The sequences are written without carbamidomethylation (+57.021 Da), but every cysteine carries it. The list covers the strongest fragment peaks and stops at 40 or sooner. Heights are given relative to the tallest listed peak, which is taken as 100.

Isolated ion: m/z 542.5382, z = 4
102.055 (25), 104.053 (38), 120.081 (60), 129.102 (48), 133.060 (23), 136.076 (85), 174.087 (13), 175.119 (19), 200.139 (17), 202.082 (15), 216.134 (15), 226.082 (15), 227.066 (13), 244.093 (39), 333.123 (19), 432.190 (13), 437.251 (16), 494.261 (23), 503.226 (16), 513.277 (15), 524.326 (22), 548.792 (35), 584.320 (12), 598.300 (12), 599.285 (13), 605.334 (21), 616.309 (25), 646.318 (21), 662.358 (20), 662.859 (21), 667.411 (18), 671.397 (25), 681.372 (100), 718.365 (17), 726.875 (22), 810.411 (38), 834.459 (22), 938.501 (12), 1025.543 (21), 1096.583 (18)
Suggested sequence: NSMVALVENLASKEPFYVR - 0.99
Mods: none; Error: +4.3 ppm; Source protein: Unconventional myosin-Ig (MYO1G, B0I1T2); Residues: 582-600; Measured neutral mass: 2166.124 Da
Identified fragments:
102.055 → E immonium
104.053 → M immonium
120.081 → F immonium
136.076 → Y immonium
174.087 → a2
175.119 → y1
202.082 → b2
216.134 → int SK
226.082 → int EN-H2O
244.093 → int EN
333.123 → b3
432.190 → b4
437.251 → y3
503.226 → b5
513.277 → y8(2+)
548.792 → y9(2+)
584.320 → y4
598.300 → b6-H2O
599.285 → b6-NH3
605.334 → y10(2+)
616.309 → b6
662.358 → y11(2+)
662.859 → y11(2+) iso1
681.372 → y5
718.365 → y12-NH3(2+)
726.875 → y12(2+)
810.411 → y6
938.501 → y7
1025.543 → y8
1096.583 → y9

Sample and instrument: This one is from Homo sapiens. Recorded for this sample: extract: whole proteome; method: triplex SILAC (light/medium/heavy), basic reversed-phase fractionation, Q Exactive; silac mix: light DMSO, medium lenalidomide 1 uM, heavy lenalidomide 10 uM; fraction: 03. Digestion protease: trypsin. Tandem mass spectra were obtained by HCD.